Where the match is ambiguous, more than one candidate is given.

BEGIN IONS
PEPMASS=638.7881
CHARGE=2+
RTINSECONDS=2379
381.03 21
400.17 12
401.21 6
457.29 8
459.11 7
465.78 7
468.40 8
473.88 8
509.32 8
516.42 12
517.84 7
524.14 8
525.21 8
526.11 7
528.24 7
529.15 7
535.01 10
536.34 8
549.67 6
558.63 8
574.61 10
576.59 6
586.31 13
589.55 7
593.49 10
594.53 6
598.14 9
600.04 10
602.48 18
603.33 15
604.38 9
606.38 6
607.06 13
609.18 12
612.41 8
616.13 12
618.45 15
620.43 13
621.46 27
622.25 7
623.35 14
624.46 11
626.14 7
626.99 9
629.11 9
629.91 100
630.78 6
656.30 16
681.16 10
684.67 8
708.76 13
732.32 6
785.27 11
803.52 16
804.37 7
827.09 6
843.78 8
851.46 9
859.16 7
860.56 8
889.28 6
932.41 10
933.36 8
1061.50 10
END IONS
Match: TNEEFFQSM[Oxidation]K
Estimated confidence: very high, 99%
Modifications: oxidation on M9
Precursor mass error: +13.7 ppm
Measured neutral mass: 1275.562 Da
Order not fixed by the main ion series: T1-N2, S8-K10
Ion assignments: 381.03 y3, 509.32 y4, 656.30 y5, 803.52 y6, 932.41 y7, 1061.50 y8, 621.46 b5, 457.29 b4-17, 629.91 precursor-18^2+, 804.37 y6 iso1

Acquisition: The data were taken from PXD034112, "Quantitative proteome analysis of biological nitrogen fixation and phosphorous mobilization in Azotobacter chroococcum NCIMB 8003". Conditions of this sample: organism: Azotobacter chroococcum; strain: NCIMB 8003; material: cells. Proteins were proteolysed with trypsin. How were the spectra acquired? On Orbitrap Fusion, using CID. Fragments were measured at unit resolution, so match them within 0.5 m/z.